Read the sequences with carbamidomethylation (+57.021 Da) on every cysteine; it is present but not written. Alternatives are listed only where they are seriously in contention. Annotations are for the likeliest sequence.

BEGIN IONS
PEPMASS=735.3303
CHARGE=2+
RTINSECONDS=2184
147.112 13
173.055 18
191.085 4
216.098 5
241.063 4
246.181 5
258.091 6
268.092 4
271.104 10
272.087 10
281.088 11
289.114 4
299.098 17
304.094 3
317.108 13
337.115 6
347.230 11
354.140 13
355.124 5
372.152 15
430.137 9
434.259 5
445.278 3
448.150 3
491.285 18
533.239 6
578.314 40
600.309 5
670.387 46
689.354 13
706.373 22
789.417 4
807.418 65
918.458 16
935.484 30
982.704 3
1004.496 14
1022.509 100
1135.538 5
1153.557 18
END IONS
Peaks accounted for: y1 147.112, b2 173.055, int(SQ) 216.098, y2 246.181, a4 289.114, b4-H2O 299.098, b4 317.108, y3 347.230, b5-H2O 430.137, y4 434.259, b5 448.150, y5 491.285, y6 578.314, y7-NH3 689.354, y7 706.373, y8-H2O 789.417, y8 807.418, y9-NH3 918.458, y9 935.484, y10-H2O 1004.496, y10 1022.509, y11-H2O 1135.538, y11 1153.557
Possible identities:
1. GDGSMSQTQSGSTVK: 99%
Mods: none
Calculated mass: 1468.6464 Da
Error: -0.2 ppm
Explained intensity: 74%
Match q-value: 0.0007
Protein: Protease 1 (P15636)
Taxon: Achromobacter lyticus
Cleavage: one end was not made by the enzyme

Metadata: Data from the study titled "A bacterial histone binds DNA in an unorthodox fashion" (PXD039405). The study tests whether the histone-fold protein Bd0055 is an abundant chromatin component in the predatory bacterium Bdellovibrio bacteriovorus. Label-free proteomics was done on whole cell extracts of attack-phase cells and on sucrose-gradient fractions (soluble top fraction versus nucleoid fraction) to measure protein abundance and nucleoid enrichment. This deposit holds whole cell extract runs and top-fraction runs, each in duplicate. The protein sample was treated with trypsin for digestion. These are HCD spectra.